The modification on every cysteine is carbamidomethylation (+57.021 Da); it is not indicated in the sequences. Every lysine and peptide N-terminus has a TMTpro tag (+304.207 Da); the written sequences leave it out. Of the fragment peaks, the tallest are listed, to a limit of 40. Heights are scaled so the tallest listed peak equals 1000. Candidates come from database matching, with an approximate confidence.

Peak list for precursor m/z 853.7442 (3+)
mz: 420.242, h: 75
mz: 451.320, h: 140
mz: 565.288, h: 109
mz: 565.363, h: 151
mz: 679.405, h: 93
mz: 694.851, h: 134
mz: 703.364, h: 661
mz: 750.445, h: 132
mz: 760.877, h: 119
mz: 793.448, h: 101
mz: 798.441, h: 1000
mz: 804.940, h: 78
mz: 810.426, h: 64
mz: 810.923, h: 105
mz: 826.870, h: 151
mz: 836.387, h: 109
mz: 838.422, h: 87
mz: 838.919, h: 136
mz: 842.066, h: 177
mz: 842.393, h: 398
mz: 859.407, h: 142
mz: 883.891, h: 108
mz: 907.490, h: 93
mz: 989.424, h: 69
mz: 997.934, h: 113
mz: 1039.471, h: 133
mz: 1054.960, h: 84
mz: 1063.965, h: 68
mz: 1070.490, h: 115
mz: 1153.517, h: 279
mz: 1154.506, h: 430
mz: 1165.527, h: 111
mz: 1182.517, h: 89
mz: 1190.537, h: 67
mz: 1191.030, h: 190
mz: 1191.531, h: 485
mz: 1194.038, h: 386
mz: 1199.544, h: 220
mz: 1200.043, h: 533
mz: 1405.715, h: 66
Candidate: N(+0.98)NNNYNDNRNNNNNNK - 0.90 / NNNNYN(+0.98)DNRNNNNNNK - 0.05
Positional isomers that this scan does not fully resolve.
Modifications: deamidation on N1
Chemical formula: C89[13C]14H161N33[15N]4O39
Bonds covered: 8 of 15
Protein's organism: Plasmodium falciparum
Observed mass: 2558.211 Da
Residues whose order the peaks leave open: N2-N6, N8-N11
Matched peaks (top candidate): 420.242 = b1, 451.320 = y1, 565.363 = y2, 679.405 = y3, 694.851 = y9-NH3(2+), 703.364 = y9(2+), 760.877 = y10(2+), 793.448 = y4, 826.870 = b11(2+), 883.891 = b12(2+), 907.490 = y5, 989.424 = b14-NH3(2+), 997.934 = b14(2+), 1039.471 = b6, 1054.960 = b15(2+), 1070.490 = y15(2+), 1154.506 = b7, 1405.715 = y9

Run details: The specimen is from Plasmodium falciparum 3D7. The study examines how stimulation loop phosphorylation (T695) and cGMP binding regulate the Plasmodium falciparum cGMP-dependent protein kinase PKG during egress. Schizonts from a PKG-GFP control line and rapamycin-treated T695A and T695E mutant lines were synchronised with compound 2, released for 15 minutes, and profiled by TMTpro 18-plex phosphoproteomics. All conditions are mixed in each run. Proteins were proteolysed with trypsin. Mass spectrometer Orbitrap Eclipse, fragmentation CID.